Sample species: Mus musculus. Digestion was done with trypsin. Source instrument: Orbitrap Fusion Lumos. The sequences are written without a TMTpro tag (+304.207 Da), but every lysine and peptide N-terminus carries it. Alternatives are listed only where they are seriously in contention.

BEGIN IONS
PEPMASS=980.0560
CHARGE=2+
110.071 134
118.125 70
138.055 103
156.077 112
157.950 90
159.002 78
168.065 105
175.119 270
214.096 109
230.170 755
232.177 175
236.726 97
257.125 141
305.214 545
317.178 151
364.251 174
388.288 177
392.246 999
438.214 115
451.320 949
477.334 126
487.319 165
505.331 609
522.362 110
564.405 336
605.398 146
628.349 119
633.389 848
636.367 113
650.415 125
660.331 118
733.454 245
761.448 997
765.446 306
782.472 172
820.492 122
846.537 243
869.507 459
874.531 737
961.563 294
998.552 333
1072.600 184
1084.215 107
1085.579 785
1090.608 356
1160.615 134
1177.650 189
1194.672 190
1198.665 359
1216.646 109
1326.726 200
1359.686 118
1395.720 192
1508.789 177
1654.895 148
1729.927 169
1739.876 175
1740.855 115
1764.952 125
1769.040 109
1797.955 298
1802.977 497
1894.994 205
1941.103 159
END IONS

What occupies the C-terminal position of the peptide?
Lysine, i.e. K.

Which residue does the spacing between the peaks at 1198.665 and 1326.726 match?
It works out to 128.061, which fits glutamine (Q) (residue mass 128.059).

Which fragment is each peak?
451.320: y1, 564.405: y2, 782.472: y3, 869.507: y4, 998.552: y5, 1085.579: y6, 1198.665: y7, 1326.726: y8, 392.246: b1, 505.331: b2, 633.389: b3, 761.448: b4, 874.531: b5, 961.563: b6, 1090.608: b7, 1395.720: b9, 1508.789: b10, 765.446: y3-NH3, 487.319: b2-H2O, 1072.600: b7-H2O, 1160.615: b8-NH3, 364.251: a1, 477.334: a2, 605.398: a3, 733.454: a4, 846.537: a5, 257.125: internal QQ, 305.214: cleaved tag

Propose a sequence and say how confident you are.
#1 SIQQLSESW[Dioxidation]LK - 0.90

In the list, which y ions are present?
y1, y2, y3, y4, y5, y6, y7 and y8.

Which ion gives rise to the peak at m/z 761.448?
m/z 761.448 = b4; the first 4 residues (SIQQ), charge 1+.